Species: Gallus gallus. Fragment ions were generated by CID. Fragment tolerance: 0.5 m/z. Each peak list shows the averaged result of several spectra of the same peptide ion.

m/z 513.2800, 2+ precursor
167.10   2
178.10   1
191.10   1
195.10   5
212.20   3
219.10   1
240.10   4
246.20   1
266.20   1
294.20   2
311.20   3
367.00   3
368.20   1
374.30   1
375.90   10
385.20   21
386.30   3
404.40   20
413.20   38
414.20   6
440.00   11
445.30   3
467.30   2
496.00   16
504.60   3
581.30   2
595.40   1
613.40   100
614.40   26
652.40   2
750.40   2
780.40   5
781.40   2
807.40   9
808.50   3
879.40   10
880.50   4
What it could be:
- FAGHPAAQVK [very high]
Elemental formula: C47H72N14O12; Organism: Gallus gallus; Order not shown by the fragments: P5-A6
Ion assignments:
- 246.20: y2
- 374.30: y3
- 445.30: y4
- 613.40: y6
- 375.90: y7^2
- 807.40: y8
- 404.40: y8^2
- 440.00: y9^2
- 219.10: b2
- 413.20: b4
- 581.30: b6
- 780.40: b8
- 879.40: b9
- 191.10: a2
- 385.20: a4
- 414.20: b4+i
- 614.40: y6+i
- 781.40: b8+i
- 808.50: y8+i
- 880.50: b9+i